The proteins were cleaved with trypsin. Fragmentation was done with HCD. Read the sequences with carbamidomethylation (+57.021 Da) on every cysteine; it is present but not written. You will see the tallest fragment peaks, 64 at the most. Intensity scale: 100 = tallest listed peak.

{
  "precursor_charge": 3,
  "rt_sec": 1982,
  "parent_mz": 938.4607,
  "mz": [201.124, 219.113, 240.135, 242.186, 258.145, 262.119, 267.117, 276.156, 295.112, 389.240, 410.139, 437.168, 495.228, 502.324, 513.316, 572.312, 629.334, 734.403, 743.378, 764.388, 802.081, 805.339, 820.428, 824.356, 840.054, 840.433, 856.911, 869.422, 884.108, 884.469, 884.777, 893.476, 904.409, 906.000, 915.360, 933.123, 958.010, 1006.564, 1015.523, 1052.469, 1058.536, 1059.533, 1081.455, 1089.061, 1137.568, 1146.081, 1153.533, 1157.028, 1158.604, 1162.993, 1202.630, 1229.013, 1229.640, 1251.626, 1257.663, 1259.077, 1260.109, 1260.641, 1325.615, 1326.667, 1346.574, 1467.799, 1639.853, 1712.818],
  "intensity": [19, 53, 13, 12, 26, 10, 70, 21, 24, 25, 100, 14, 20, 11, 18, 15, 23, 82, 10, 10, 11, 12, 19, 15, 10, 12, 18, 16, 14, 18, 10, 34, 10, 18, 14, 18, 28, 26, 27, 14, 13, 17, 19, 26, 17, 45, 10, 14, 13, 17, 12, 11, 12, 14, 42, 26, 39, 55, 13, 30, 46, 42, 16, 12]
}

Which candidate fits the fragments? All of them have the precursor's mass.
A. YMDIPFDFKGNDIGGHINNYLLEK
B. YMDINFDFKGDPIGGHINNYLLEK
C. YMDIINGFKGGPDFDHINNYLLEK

Choice B (YMDINFDFKGDPIGGHINNYLLEK).

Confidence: 99%
Interpreted peaks: b3 = 410.14 | y13(2+) = 734.40 | a2 = 267.12 | b11 = 1346.57 | y20(2+) = 1146.08 | y13 = 1467.80 | y11 = 1257.66 | y7 = 893.48 | y17(2+) = 958.01 | y18(2+) = 1015.52 | y2-18 = 258.15 | y19(2+) = 1089.06 | y8 = 1006.56 | y3 = 389.24 | b2 = 295.11 | y11(2+) = 629.33 | y2 = 276.16 | y15(2+) = 820.43 | y16(2+) = 884.47 | y20-17(2+) = 1137.57 | y15 = 1639.85 | y9(2+) = 572.31 | y23(3+) = 884.11 | y22-17(2+) = 1251.63 | b23-17(2+) = 1325.62 | y21(2+) = 1202.63 | y4 = 502.32 | y21(3+) = 802.08 | b16(2+) = 904.41 | internal NF = 262.12